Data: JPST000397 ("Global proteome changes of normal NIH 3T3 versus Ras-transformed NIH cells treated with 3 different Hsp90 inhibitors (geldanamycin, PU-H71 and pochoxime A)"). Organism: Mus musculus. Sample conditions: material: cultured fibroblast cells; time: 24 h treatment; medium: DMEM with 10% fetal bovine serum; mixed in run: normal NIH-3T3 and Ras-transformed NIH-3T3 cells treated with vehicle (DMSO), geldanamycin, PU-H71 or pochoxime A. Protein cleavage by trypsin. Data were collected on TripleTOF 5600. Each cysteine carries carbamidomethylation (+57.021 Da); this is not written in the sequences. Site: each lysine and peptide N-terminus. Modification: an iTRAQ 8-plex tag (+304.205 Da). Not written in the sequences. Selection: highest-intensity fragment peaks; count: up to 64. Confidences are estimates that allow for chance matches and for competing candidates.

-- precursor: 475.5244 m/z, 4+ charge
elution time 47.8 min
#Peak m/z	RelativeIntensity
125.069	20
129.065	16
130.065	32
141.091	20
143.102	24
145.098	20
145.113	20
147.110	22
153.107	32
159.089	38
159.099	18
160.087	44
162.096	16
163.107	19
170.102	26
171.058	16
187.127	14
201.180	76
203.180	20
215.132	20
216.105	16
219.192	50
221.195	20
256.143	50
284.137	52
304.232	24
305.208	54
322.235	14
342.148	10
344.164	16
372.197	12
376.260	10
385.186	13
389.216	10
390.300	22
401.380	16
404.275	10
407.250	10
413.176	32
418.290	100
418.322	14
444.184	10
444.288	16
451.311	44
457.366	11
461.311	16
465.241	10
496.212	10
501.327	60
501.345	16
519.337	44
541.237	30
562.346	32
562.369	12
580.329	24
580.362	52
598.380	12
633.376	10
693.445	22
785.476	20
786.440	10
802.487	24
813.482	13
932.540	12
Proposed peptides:
1. LTPWEQFLEK | high
Modifications: only the fixed ones; Chemical formula: C76[13C]14H139N19[15N]2O23; Monoisotopic mass: 1898.0763 Da; Error: -4.1 ppm; Matched intensity: 38%; Protein: ESF1 homolog (Esf1, Q3V1V3); Taxon: Mus musculus; Order not shown by the fragments: P3-W4, E5-F7
Assignments:
m/z 418.29: b1
m/z 501.33: b2-H2O
m/z 305.21: tag ion
m/z 580.36: y2
m/z 519.34: b2
m/z 451.31: y1
m/z 159.09: Imm-W
m/z 413.18: internal PWE
m/z 562.35: y2-H2O
m/z 541.24: internal PWEQ
m/z 802.49: b4
m/z 390.30: a1
m/z 693.45: y3
m/z 385.19: internal TPW
m/z 598.38: b3-H2O
m/z 389.22: internal QFL
m/z 444.18: internal WEQ